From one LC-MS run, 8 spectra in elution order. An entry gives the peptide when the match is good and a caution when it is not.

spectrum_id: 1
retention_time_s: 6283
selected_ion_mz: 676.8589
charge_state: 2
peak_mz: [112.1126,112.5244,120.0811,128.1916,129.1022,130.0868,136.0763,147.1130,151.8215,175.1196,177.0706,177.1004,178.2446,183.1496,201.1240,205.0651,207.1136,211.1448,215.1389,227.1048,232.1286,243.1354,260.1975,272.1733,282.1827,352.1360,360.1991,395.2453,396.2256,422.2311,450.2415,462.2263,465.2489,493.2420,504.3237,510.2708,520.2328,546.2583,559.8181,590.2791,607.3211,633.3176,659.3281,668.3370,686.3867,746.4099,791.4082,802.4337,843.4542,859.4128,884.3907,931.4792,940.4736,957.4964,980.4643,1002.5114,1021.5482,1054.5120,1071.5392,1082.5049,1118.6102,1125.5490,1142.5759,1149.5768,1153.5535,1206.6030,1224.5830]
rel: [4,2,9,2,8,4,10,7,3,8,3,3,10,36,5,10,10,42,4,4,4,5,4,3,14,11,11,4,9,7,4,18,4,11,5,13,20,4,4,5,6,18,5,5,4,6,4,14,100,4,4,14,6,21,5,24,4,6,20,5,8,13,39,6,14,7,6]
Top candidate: [Delta:H(2)C(2)]-LAANNPLLC[Carbamidomethyl]GQR - 0.80 / something unlisted - 0.20
Neutral mass: 1351.703 Da
Assignments:
a_1+: 112.1126
y_1+: 175.1196
a_2+: 183.1496
b_2+: 211.1448
b_3+: 282.1827
y_3+: 360.1991
b_4+: 396.2256
y_7++: 422.2311
b_5-NH3+: 493.2420
b_5+: 510.2708
y_4+: 520.2328
b_6+: 607.3211
y_5+: 633.3176
y_7+: 843.4542
y_8-NH3+: 940.4736
y_8+: 957.4964
y_9-NH3+: 1054.5120
y_9+: 1071.5392
y_10-NH3+: 1125.5490
y_10+: 1142.5759

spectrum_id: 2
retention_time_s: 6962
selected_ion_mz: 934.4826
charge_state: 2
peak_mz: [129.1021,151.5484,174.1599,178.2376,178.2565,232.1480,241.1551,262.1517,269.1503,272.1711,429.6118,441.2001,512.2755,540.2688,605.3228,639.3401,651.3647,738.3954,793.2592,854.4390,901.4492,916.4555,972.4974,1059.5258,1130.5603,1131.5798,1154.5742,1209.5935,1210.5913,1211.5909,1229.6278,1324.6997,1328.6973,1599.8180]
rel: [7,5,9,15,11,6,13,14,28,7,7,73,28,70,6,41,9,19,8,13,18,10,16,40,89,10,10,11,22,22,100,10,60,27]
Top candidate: [Delta:H(2)C(2)]-IEGDVVVASAYSHELPR - 0.85 / something unlisted - 0.15
Matched intensity: 76% | Bond coverage: 11 of 16 | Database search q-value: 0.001 | Source protein: Large ribosomal subunit protein uL18 (rpl-5, P49405) | Neutral mass: 1866.951 Da | Order not shown by the fragments: I1-E2, G3-D4, H13-L15, P16-R17
Assignments:
a_2+: 241.1551
b_2+: 269.1503
y_2+: 272.1711
b_4+: 441.2001
a_5+: 512.2755
b_5+: 540.2688
b_6+: 639.3401
y_5+: 651.3647
b_7+: 738.3954
y_7+: 901.4492
y_8+: 972.4974
y_9+: 1059.5258
b_11+: 1130.5603
y_11+: 1229.6278
y_12+: 1328.6973
y_15+: 1599.8180

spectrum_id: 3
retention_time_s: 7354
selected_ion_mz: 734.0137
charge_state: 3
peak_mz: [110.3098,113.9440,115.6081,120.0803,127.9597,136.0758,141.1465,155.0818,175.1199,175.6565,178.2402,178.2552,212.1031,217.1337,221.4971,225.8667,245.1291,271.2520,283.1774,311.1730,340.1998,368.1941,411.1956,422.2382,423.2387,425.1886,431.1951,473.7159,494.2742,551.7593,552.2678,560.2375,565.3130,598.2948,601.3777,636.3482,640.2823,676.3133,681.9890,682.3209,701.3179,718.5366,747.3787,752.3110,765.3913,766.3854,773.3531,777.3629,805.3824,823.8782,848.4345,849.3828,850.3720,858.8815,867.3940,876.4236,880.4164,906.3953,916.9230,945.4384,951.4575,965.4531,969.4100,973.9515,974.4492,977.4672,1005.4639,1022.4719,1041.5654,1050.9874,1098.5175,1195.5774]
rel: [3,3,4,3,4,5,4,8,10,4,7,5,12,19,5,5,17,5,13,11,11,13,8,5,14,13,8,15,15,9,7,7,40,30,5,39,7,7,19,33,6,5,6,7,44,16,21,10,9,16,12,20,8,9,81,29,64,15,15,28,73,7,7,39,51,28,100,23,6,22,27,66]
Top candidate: no reliable match
Neutral mass: 2199.019 Da

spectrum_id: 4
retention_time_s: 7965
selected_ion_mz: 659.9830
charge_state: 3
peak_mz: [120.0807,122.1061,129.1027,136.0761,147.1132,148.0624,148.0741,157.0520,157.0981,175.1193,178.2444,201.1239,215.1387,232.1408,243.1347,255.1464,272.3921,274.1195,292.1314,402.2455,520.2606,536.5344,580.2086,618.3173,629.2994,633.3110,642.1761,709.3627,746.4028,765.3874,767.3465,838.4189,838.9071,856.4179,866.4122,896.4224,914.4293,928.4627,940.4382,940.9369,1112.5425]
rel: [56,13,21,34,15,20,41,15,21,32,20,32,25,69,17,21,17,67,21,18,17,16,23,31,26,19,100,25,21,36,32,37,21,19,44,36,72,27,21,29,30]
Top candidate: not identified
Neutral mass: 1976.927 Da

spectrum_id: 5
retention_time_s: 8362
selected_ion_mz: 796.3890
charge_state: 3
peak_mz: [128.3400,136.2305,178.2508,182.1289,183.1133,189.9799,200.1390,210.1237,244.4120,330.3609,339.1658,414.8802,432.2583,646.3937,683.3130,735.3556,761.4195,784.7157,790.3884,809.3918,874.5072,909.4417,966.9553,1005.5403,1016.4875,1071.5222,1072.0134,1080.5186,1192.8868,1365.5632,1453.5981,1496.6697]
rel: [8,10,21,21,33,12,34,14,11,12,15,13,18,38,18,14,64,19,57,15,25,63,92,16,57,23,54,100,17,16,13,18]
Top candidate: QVQVDTVFAQDEMIDTIGVTR with a sodium ion in place of a proton (+21.982 Da); the site is not settled - 0.90
Source protein: Large ribosomal subunit protein uL3 (rpl-3, P50880) | Neutral mass: 2386.145 Da
Assignments:
a_2+: 200.1390
b_2-H2O+: 210.1237
b_3-NH3+: 339.1658
y_4+: 432.2583
y_6+: 646.3937
y_7+: 761.4195
precursor-H2O+++: 790.3884
y_14++: 809.3918
y_8+: 874.5072
y_16++: 909.4417
y_17++: 966.9553
y_9+: 1005.5403
y_18++: 1016.4875
y_19-H2O++: 1071.5222
y_19-NH3++: 1072.0134
y_19++: 1080.5186

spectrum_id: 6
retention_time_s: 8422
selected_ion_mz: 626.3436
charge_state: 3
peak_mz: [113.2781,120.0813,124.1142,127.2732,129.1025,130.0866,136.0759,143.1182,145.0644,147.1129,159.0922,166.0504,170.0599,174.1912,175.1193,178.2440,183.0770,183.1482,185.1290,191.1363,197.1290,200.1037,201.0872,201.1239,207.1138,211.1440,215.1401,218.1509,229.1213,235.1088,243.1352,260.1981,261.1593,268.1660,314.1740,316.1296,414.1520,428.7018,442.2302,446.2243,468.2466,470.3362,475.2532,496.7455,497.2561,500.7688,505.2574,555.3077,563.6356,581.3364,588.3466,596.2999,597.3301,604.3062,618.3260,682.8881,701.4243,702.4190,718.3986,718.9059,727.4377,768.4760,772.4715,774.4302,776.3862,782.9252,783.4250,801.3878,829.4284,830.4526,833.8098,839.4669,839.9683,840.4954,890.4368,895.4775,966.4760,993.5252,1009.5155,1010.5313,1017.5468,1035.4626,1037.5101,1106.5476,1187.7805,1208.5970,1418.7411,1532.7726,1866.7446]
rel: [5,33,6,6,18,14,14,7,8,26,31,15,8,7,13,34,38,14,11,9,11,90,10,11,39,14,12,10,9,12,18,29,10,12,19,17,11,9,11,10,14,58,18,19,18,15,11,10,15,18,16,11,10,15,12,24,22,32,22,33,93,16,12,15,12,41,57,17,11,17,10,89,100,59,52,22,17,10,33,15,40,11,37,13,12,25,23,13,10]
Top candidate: none found
Neutral mass: 1876.009 Da

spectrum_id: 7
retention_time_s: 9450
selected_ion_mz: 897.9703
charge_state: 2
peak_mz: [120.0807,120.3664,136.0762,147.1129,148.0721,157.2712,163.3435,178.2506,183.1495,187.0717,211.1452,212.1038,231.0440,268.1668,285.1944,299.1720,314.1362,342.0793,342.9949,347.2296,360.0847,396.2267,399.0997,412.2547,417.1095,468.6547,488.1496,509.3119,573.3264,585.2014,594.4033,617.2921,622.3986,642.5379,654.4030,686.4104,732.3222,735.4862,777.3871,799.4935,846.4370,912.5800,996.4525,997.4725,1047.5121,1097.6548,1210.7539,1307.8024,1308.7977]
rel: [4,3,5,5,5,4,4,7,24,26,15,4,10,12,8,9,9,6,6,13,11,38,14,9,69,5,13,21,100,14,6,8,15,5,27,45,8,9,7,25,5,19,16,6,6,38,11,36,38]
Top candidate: C[Pyro-carbamidomethyl]SEGAPLGQLILPESLK - 0.75 / something unlisted - 0.25
Neutral mass: 1793.926 Da
Assignments:
y_1+: 147.1129
int. PL-CO: 183.1495
int. EG: 187.0717
int. PL: 211.1452
b_2+: 231.0440
int. PLG: 268.1668
int. LGQ: 299.1720
int. PES: 314.1362
b_3-H2O+: 342.0793
y_3+: 347.2296
b_3+: 360.0847
int. PLGQ: 396.2267
b_4-H2O+: 399.0997
int. LGQL: 412.2547
b_4+: 417.1095
b_5+: 488.1496
int. PLGQL: 509.3119
y_5+: 573.3264
b_6+: 585.2014
int. PLGQLI: 622.3986
y_12++: 654.4030
y_6+: 686.4104
y_7+: 799.4935
y_8+: 912.5800
b_10+: 996.4525
y_10+: 1097.6548
y_11+: 1210.7539
y_12+: 1307.8024
y_12+ iso1: 1308.7977

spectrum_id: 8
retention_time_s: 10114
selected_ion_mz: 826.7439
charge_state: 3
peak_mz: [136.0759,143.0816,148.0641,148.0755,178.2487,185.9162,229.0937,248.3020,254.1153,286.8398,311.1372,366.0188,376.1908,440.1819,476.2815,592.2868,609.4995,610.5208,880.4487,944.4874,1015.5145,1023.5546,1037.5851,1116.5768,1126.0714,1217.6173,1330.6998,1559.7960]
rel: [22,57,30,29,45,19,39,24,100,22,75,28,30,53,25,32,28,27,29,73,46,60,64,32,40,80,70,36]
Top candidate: [Formyl]-PQGEVSFFEVLTTAPFSHELSK - 0.40 / something unlisted - 0.60
Neutral mass: 2477.210 Da
Assignments:
b_2+: 254.1153
b_3+: 311.1372
int. FEV: 376.1908
b_4+: 440.1819
y_4+: 476.2815
y_8+: 944.4874
y_9+: 1015.5145
y_10+: 1116.5768
y_11+: 1217.6173
y_12+: 1330.6998

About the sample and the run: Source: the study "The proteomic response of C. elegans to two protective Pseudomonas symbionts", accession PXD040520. Material from Caenorhabditis elegans was analysed. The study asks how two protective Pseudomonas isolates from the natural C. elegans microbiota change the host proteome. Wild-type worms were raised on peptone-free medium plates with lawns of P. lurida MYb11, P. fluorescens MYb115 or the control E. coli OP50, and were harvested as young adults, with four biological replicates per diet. The sample: material: whole body; genotype: wild type; treatment: Escherichia coli OP50 (control); time: 12 h post L4 (young adult); medium: peptone-free medium plates. Proteolysis: trypsin. Fragmentation: HCD; instrument: Orbitrap Fusion Lumos.